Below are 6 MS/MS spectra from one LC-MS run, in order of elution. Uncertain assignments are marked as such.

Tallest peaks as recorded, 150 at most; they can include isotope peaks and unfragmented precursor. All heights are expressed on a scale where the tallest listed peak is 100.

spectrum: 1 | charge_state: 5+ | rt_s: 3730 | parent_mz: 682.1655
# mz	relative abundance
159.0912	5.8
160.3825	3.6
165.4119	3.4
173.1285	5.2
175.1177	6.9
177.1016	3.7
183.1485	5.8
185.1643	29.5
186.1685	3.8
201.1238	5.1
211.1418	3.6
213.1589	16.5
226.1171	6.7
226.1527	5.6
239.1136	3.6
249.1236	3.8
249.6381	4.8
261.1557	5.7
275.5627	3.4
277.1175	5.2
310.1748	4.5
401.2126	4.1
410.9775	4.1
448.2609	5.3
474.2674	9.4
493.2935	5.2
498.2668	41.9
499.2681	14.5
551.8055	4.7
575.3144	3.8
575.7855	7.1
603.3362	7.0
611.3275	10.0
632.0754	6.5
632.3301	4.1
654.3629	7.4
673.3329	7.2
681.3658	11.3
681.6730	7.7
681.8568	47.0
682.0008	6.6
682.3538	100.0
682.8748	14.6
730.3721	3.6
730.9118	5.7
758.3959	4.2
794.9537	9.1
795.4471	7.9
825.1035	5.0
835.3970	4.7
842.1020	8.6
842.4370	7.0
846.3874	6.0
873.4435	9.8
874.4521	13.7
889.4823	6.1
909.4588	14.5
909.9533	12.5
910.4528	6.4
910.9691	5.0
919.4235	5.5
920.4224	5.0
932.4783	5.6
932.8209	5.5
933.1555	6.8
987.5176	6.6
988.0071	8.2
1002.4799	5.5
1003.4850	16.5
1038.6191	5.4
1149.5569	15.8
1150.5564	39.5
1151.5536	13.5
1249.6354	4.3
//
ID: RGFNKPIPKPPDLQPGSSNHGISLQEIPPER isolated at M+1
Confidence in the match: 90%
Share of listed intensity explained: 23%; Backbone bonds with an ion: 9 of 30; Taxon: Homo sapiens
Peaks accounted for:
ion	m/z
y1	175.1177
y4++	249.6381
y3	401.2126
y4	498.2668
y4 isotope	499.2681
b5	603.3362
y11-NH3++	611.3275
b13++	730.9118
b14++	794.9537
b25+++	889.4823
y17++	909.4588
y17++ isotope	909.9533
y17++ 2nd isotope	910.4528
b26+++	932.4783
b26+++ isotope	932.8209
b26+++ 2nd isotope	933.1555
b9	1038.6191

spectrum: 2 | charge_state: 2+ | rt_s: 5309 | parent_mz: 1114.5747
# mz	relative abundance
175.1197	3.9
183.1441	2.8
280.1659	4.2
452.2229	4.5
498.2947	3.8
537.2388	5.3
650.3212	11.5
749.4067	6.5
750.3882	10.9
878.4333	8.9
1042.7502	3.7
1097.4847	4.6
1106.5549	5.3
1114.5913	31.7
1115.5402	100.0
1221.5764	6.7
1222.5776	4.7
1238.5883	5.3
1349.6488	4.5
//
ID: VENHGLVELDDKPTVVYTIS
Confidence in the match: 90%
Share of listed intensity explained: 23%; Backbone bonds with an ion: 7 of 19; Taxon: Homo sapiens
Peaks accounted for:
ion	m/z
b5	537.2388
b6	650.3212
b7	749.4067
b8	878.4333
b10	1106.5549
b11	1221.5764
b11 isotope	1222.5776
b12	1349.6488

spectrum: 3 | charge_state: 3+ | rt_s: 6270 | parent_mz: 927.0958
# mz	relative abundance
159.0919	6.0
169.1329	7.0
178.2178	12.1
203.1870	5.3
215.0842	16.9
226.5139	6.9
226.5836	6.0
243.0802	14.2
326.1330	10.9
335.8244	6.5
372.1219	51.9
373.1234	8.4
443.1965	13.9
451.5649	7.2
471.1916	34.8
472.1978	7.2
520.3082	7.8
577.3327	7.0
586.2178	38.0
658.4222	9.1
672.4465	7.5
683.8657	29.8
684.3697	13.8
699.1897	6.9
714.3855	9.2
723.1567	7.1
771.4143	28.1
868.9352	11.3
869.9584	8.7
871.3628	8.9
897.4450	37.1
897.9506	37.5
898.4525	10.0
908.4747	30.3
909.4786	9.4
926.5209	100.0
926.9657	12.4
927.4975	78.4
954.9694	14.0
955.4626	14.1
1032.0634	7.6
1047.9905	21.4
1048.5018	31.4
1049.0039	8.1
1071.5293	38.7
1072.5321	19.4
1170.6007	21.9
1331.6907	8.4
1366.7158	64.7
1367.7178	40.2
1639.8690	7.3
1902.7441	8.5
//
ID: C[Pyro-carbamidomethyl]VEVDVWDGPSGEPVVYHGHTLTSR
Confidence in the match: 75%
Peaks accounted for:
ion	m/z
imm. W	159.0919
a2	215.0842
b2	243.0802
b3	372.1219
b3 isotope	373.1234
a4	443.1965
b4	471.1916
b4 isotope	472.1978
y5	577.3327
b5	586.2178
y12++	683.8657
y12++ isotope	684.3697
y6	714.3855
y7	771.4143
y16++	868.9352
b7	871.3628
y17++	897.4450
y17++ isotope	897.9506
y17++ 2nd isotope	898.4525
y8	908.4747
y8 isotope	909.4786
y18++	954.9694
y18++ isotope	955.4626
y19++	1047.9905
y9	1071.5293
y9 isotope	1072.5321
y10	1170.6007
y12	1366.7158
y12 isotope	1367.7178

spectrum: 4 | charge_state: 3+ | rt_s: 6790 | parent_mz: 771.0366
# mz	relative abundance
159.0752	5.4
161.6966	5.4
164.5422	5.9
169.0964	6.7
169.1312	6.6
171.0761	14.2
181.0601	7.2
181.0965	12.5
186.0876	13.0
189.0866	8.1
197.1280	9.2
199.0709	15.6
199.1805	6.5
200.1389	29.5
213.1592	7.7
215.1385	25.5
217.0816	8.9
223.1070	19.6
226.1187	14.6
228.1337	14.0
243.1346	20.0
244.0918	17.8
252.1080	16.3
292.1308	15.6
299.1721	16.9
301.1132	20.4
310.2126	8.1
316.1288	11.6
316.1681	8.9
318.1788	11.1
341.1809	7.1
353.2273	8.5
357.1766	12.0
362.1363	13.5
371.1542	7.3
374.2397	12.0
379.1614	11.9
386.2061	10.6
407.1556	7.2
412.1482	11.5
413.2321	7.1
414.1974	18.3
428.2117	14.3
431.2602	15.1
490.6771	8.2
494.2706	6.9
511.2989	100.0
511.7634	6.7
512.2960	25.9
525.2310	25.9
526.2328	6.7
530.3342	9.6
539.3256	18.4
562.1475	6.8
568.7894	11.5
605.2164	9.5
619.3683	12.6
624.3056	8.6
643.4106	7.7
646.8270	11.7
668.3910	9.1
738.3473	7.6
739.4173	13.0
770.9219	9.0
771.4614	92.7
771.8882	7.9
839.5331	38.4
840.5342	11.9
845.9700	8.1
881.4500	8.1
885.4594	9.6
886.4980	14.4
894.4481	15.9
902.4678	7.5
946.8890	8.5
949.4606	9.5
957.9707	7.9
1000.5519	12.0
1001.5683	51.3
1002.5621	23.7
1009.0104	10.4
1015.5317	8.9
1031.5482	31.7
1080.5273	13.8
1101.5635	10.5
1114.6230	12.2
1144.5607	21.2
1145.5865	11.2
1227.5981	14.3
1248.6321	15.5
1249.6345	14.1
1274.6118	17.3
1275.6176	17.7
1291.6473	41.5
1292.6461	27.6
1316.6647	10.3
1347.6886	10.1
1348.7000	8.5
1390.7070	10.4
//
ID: ESYQDANLVFEEFAR[Deamidated]HNLK
Confidence in the match: 90%
Share of listed intensity explained: 30%; Backbone bonds with an ion: 11 of 18; Taxon: Homo sapiens
Peaks accounted for:
ion	m/z
a2	189.0866
b2-H2O	199.0709
b2	217.0816
int. ANL	299.1721
int. DAN	301.1132
b3-H2O	362.1363
y3	374.2397
int. SYQ	379.1614
int. YQD	407.1556
int. DANL	414.1974
y4-NH3	494.2706
y4	511.2989
b5-H2O	605.2164
y5	668.3910
y6	739.4173
y7	886.4980
y15++	902.4678
y16-NH3++	957.9707
y8	1015.5317
y9	1144.5607
y10-NH3	1274.6118
y10-NH3 isotope	1275.6176
y10	1291.6473
y10 isotope	1292.6461
y11	1390.7070

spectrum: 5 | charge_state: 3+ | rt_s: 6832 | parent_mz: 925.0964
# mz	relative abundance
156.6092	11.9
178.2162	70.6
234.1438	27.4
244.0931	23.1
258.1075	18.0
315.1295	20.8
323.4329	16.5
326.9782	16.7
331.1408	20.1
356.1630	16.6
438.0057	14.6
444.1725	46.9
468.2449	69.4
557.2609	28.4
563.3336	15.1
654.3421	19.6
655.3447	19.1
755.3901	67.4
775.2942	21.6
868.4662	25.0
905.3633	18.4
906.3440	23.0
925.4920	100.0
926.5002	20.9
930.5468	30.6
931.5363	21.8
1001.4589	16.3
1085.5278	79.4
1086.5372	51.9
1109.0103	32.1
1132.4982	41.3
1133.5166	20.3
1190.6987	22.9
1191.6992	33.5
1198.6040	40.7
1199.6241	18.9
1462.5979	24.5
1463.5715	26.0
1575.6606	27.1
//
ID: ADQELMTYSH[Carbamidomethyl]DNIIC[Carbamidomethyl]GITSVSFSK
Confidence in the match: 35%
Peaks accounted for:
ion	m/z
y2	234.1438
int. DQ	244.0931
int. QE	258.1075
b3	315.1295
int. IC[Carbamidomethyl]G	331.1408
b4	444.1725
y4	468.2449
b5	557.2609
y6	654.3421
y7	755.3901
y8	868.4662
y10	1085.5278
y10 isotope	1086.5372
y19++	1109.0103
y11	1198.6040
b12	1462.5979
b13	1575.6606

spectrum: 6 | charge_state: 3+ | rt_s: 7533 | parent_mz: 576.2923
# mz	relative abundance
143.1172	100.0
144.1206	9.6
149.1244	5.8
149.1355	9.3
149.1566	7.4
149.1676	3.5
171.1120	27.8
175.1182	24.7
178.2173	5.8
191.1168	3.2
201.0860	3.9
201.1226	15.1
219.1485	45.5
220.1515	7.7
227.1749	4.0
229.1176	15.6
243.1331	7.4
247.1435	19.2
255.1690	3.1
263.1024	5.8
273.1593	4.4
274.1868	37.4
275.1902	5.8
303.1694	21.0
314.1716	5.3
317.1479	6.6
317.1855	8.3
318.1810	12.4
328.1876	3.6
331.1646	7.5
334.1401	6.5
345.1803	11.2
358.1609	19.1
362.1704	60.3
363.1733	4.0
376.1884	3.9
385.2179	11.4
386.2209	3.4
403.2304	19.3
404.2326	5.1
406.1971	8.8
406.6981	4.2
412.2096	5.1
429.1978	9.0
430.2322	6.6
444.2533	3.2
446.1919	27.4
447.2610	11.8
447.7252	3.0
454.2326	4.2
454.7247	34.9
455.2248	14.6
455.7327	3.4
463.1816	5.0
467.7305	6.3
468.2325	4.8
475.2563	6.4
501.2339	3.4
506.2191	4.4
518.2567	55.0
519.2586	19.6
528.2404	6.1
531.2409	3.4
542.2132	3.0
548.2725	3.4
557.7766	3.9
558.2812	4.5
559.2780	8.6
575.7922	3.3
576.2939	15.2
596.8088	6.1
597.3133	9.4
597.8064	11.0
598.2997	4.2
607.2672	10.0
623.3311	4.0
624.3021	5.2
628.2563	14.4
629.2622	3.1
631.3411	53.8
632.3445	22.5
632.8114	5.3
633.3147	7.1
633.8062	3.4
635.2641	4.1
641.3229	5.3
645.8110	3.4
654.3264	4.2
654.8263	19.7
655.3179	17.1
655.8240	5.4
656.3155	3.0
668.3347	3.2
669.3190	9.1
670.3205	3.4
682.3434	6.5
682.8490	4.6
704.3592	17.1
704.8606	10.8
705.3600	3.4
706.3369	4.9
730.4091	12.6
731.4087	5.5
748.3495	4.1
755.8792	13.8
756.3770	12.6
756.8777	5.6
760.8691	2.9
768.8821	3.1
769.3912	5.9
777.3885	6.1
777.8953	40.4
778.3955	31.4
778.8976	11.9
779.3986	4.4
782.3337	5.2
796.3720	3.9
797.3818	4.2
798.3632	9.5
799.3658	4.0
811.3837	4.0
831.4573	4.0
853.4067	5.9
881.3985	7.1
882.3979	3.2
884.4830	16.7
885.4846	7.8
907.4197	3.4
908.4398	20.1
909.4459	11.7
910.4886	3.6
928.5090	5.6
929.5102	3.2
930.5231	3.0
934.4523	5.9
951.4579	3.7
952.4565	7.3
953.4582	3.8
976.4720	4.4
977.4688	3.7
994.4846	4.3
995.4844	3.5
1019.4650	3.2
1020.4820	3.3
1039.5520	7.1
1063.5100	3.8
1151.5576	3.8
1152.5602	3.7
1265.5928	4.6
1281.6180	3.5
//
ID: SQTKSVFEIGLC[Carbamidomethyl]SNR isolated at M+1
Confidence in the match: 30%
Peaks accounted for:
ion	m/z
y1	175.1182
b3	317.1479
y3	376.1884
b8++	454.2326
y9++	548.2725
y10++	597.8064
b6	631.3411
b6 isotope	632.3445
y11-NH3++	632.8114
y11-NH3++ isotope	633.3147
y11++	641.3229
y6	706.3369
y13++	755.8792
y13++ isotope	756.3770
y13++ 2nd isotope	756.8777
y11	1281.6180

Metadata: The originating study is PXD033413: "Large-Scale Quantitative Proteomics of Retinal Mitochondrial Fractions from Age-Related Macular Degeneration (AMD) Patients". The sample comes from Homo sapiens. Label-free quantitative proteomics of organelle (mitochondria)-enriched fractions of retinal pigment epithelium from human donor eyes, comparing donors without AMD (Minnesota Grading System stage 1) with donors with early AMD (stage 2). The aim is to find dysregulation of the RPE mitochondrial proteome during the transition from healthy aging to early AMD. Sample conditions: material: retinal pigment epithelium, organelle-enriched fraction; clinical group: early AMD (Minnesota Grading System stage 2). The sample was digested using trypsin. The spectra were recorded on Orbitrap Fusion Lumos.